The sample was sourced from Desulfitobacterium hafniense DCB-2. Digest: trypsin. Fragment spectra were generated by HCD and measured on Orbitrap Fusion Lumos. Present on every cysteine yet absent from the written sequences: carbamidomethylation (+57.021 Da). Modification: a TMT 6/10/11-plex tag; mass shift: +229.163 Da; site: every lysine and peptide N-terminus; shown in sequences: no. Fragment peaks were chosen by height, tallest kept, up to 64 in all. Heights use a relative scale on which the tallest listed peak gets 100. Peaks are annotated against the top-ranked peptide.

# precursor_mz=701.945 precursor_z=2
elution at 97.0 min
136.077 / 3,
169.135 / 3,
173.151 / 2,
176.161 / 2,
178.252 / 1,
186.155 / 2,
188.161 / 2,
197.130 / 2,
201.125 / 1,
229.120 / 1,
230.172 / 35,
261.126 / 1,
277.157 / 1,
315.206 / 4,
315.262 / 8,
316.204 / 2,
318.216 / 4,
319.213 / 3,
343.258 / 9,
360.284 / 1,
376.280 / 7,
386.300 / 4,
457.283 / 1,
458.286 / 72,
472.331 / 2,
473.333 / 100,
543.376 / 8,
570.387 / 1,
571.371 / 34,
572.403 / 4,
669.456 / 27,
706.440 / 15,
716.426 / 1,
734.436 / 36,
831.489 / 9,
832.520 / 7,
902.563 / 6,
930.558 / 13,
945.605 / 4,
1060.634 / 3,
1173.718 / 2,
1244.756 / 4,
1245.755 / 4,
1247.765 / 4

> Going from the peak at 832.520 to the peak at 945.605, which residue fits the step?
Observed 113.085, residue mass 113.084, matched to leucine or isoleucine (L/I).

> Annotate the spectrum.
376.280 [y1] | 473.333 [y2] | 572.403 [y3] | 669.456 [y4] | 832.520 [y5] | 945.605 [y6] | 1060.634 [y7] | 343.258 [b1] | 458.286 [b2] | 571.371 [b3] | 734.436 [b4] | 831.489 [b5] | 930.558 [b6] | 716.426 [b4-H2O] | 315.262 [a1] | 543.376 [a3] | 706.440 [a4] | 902.563 [a6] | 169.135 [internal PV-CO] | 197.130 [internal PV] | 201.125 [internal DL-CO] | 229.120 [internal DL] | 261.126 [internal YP] | 277.157 [internal LY] | 136.077 [imm. Y] | 230.172 [whole tag]

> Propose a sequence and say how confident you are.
{"LDLYPVPK": "99%"}

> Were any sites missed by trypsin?
Zero.

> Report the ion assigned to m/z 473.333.
For m/z 473.333, the assignment is y2: the last 2 residues (PK), charge 1+.